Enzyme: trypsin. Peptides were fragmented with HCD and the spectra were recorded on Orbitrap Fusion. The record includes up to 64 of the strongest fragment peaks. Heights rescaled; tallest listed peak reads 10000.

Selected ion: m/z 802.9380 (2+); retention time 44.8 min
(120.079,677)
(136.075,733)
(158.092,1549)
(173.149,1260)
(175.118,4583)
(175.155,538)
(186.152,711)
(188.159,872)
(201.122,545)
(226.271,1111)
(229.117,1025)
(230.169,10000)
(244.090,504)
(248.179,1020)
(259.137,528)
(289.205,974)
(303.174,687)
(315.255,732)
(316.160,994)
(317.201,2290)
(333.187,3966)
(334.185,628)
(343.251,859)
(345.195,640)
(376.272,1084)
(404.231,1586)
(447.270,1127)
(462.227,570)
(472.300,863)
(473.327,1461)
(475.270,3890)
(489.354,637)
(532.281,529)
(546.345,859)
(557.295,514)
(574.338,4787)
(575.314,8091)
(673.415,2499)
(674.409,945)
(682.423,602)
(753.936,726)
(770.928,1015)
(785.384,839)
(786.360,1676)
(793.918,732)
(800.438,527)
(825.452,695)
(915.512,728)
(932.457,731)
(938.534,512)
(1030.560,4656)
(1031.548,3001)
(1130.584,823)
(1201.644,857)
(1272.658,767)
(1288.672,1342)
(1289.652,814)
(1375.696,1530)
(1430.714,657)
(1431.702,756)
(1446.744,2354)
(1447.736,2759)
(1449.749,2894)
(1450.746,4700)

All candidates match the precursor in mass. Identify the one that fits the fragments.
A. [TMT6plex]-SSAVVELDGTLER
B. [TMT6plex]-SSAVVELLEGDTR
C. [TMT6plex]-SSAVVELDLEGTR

Answer: C

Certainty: 99%
Annotation:
ion	m/z
y1-NH3	158.092
y1	175.118
internal-VE-CO	201.122
internal-VE	229.117
tag ion	230.169
y2-NH3	259.137
a1	289.205
y3-NH3	316.160
b1	317.201
y3	333.187
b2	404.231
a3	447.270
y4	462.227
b3	475.270
a4	546.345
y5-H2O	557.295
b4	574.338
y5	575.314
b5	673.415
p-H2O^2	793.918
y8	932.457
b8	1030.560
y9	1031.548
y10	1130.584
y11	1201.644
y12	1288.672